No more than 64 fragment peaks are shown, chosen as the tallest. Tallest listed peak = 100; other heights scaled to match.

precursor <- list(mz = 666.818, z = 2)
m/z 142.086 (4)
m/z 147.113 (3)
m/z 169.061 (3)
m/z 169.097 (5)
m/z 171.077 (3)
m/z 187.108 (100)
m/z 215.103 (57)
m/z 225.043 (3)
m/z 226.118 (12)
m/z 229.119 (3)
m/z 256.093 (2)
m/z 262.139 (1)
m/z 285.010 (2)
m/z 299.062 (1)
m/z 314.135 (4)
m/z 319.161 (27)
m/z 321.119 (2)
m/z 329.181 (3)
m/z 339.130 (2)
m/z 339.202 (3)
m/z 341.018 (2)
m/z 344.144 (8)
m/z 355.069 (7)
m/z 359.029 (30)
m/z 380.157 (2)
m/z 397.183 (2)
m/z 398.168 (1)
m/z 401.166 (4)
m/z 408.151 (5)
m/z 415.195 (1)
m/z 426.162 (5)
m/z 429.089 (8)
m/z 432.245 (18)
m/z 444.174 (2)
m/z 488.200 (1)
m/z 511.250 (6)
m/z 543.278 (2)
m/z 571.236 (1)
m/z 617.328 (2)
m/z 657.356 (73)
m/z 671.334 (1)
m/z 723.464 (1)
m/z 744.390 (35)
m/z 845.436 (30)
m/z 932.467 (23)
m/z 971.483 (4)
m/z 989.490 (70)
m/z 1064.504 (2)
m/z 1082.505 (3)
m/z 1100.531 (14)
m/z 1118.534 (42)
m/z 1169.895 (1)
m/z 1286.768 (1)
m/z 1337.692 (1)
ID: DVEGSTSPQIGDK
Estimated probability: 99%
Mods: none
Elemental formula: C54H89N15O24
Matched intensity: 83%
Cleavages seen: 10 of 12
Source protein: Cold shock domain-containing protein E1 (Csde1, Q91W50)
Location: 476-488
Taxon: Mus musculus
Residues the ladder does not order: D1-V2, P8-Q9
Fragment matches: 147.113 (y1); 187.108 (a2); 215.103 (b2); 226.118 (PQ internal); 229.119 (VE internal); 262.139 (y2); 319.161 (y3); 329.181 (y6++); 339.202 (PQI internal); 344.144 (b3); 401.166 (b4); 432.245 (y4); 488.200 (b5); 511.250 (PQIGD internal); 543.278 (y5-NH3); 571.236 (b6-H2O); 657.356 (y6); 744.390 (y7); 845.436 (y8); 932.467 (y9); 971.483 (y10-H2O); 989.490 (y10); 1100.531 (y11-H2O); 1118.534 (y11)

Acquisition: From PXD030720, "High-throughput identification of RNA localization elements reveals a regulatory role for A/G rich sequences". Sample from Mus musculus. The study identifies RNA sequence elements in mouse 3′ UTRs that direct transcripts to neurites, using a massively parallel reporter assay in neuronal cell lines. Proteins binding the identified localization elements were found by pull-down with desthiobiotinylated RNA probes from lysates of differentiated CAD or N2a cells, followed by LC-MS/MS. Sample conditions: material: RNA pull-down eluate from differentiated neuronal cell lysate; extract: desthiobiotinylated RNA affinity purification. Proteolysis was carried out with trypsin. Measurements were performed with Q Exactive HF as the instrument. The peak lists were processed by MaxQuant, which moves fragments of known charge to their 1+ m/z.